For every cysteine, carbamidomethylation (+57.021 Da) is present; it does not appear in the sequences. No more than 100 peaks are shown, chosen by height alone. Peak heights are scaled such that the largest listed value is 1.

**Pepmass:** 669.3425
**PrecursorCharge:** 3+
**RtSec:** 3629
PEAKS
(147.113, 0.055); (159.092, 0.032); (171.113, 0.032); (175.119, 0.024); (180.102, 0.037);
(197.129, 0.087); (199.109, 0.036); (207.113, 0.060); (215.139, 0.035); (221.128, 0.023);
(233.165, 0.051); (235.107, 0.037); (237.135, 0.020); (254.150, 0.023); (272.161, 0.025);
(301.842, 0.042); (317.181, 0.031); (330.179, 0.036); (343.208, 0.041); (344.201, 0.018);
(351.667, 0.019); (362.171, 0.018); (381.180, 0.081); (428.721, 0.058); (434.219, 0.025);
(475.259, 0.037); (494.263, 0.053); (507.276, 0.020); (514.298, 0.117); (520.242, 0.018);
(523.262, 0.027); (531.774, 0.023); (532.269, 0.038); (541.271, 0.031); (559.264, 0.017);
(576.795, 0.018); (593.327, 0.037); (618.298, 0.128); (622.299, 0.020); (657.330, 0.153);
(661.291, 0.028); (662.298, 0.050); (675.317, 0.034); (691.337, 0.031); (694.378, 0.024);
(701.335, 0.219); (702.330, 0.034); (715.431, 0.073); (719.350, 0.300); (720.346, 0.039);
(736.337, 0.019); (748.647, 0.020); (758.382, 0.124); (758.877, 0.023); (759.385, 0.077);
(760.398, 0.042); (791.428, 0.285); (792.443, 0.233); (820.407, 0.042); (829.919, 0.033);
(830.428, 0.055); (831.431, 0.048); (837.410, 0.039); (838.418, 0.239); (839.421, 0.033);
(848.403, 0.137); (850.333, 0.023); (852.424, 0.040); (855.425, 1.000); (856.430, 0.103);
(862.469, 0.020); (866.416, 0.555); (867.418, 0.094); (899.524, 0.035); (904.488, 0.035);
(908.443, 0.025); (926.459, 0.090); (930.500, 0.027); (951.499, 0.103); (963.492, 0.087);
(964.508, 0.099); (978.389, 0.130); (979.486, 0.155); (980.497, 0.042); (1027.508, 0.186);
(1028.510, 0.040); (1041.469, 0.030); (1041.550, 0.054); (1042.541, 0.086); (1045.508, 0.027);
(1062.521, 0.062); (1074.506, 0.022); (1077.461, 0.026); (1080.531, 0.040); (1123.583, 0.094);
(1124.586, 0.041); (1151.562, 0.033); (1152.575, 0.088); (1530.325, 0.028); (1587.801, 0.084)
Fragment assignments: 147.113 = y1 +K; 381.180 = y3 +M(+15.99)S; 494.263 = y4 +L; 657.330 = y5 +Y; 758.382 = y6 +T; 855.425 = y7 +P; 926.459 = y8 +A; 1027.508 = y9 +T; 618.298 = b5; 719.350 = b6 +T; 866.416 = b7 +F; 979.486 = b8 +I; 1080.531 = b9 +T; 1151.562 = b10 +A; 317.181 = y3-CH4SO; 593.327 = y5-CH4SO; 694.378 = y6-CH4SO; 791.428 = y7-CH4SO; 837.410 = y7-H2O; 838.418 = y7-NH3; 862.469 = y8-CH4SO; 908.443 = y8-H2O; 1123.583 = y10-NH3; 852.424 = y15-NH3++; 701.335 = b6-H2O; 702.330 = b6-NH3; 351.667 = b6-NH3++; 848.403 = b7-H2O; 1062.521 = b9-H2O; 531.774 = b9-H2O++; 532.269 = b9-NH3++; 951.499 = a8; 171.113 = internal PT-CO; 197.129 = internal IT-H2O; 199.109 = internal PT; 215.139 = internal IT; 362.171 = internal PTY; 759.385 = y6 M+1; 839.421 = y7-NH3 M+1; 856.430 = y7 M+1; 867.418 = b7 M+1; 980.497 = b8 M+1; 1028.510 = y9 M+1; 1124.586 = y10-NH3 M+1
Interpretation: ERGFQTFITAPTYLM(+15.99)SK
Conf.: 0.99
Other possibilities: none in contention
PTMs: oxidation on M15
Chemical formula: C91H140N22O27S
Mass error: +3.9 ppm
Share of listed intensity explained: 67%
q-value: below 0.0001
Protein match: Enoyl reductase (ER) domain-containing protein (SMACR_00250, A0A8S9A423)
Position in protein: 117-133
Measured neutral mass: 2005.006 Da
Order taken from the database: E1-Q5, M15-S16

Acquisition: Biological source: Sordaria macrospora. Proteolysis was carried out with trypsin.